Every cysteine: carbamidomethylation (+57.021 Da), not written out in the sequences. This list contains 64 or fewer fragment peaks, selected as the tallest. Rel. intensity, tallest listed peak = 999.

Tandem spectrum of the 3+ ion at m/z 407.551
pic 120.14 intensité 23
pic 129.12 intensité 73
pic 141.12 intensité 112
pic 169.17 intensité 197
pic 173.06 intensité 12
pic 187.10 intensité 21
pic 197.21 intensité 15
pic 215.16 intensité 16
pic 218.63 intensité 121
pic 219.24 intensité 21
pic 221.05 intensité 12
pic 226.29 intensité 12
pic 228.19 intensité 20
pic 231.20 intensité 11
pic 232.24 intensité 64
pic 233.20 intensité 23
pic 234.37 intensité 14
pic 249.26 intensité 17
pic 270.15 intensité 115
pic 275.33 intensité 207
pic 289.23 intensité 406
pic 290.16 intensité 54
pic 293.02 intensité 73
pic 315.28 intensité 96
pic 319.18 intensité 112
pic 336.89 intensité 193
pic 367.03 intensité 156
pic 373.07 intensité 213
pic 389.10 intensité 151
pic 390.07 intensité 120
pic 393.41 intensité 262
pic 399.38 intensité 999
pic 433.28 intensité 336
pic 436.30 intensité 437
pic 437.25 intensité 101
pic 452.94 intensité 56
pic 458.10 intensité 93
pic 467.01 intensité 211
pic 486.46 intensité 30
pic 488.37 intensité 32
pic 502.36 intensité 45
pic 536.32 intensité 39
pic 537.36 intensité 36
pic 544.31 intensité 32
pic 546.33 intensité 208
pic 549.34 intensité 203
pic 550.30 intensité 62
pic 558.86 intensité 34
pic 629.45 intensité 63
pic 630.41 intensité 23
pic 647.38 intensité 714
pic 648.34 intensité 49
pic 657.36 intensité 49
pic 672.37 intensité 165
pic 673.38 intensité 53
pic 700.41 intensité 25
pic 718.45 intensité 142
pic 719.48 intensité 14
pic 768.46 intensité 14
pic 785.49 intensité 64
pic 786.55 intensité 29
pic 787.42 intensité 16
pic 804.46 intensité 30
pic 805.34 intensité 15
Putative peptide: KVGSNGELFGGR (0.99)
Source protein: SWI/SNF global transcription activator complex subunit SWP82 (SWP82, P43554)
Protein positions: 99-110
Peak identities:
436.30	y4
289.23	y3
393.41	b8²⁺
467.01	b9²⁺
275.33	y5²⁺
549.34	y5
336.89	b7²⁺
672.37	b7
218.63	y4²⁺
437.25	y4+i
232.24	y2
785.49	b8
550.30	y5+i
673.38	b7+i
786.55	b8+i
120.14	F immonium

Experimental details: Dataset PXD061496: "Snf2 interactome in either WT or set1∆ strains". Species: Saccharomyces cerevisiae. Sample conditions: material: Snf2-GFP affinity purification; extract: GFP nanobody pull-down, in-gel trypsin digest. For digestion, trypsin was used. Data acquired on Orbitrap Fusion. Fragment tolerance: 0.5 m/z.